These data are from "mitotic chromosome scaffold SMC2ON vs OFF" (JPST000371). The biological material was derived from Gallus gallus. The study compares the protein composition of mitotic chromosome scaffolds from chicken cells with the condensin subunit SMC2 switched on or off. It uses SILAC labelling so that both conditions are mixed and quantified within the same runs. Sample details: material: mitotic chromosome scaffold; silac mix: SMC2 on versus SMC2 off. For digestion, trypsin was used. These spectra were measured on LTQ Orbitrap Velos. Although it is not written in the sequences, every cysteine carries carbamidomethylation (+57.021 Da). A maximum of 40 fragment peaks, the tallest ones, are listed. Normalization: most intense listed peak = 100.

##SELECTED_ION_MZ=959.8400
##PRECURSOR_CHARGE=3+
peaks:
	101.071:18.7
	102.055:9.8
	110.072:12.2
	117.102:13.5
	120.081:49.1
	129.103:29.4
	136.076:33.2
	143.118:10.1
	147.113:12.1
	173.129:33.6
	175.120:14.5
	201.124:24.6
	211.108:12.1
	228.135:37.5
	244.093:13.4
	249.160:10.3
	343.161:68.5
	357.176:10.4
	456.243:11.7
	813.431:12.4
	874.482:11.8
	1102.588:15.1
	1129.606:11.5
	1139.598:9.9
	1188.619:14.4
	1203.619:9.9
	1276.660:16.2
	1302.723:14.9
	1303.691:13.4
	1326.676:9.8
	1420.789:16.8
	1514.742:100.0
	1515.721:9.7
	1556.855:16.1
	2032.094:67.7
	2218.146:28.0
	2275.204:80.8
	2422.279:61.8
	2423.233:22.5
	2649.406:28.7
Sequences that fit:
1. VQDLFGSVGLNVNNPHFLIMQGQITK(+8): fairly high
Error: -4.1 ppm
Share of listed intensity explained: 52%
Cleavages seen: 9 of 25
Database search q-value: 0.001
Protein: Structural maintenance of chromosomes protein 2 (SMC2, Q90988)
Measured neutral mass: 2876.498 Da
Stretches of unproven order: V1-Q2, G6-V8, G9-N11, V12-N14, P15-I19, M20-G22, Q23-K26
Ions assigned: imm(Q) at 101.071 | imm(H) at 110.072 | imm(F) at 120.081 | b2-NH3 at 211.108 | b2 at 228.135 | internal-QD at 244.093 | y4++ at 249.160 | b3 at 343.161 | internal-QDL at 357.176 | b4 at 456.243 | y7 at 813.431 | y15++ at 874.482 | y21-NH3++ at 1129.606 | b13-NH3 at 1326.676 | y12 at 1420.789 | y18 at 2032.094 | y21 at 2275.204 | y22 at 2422.279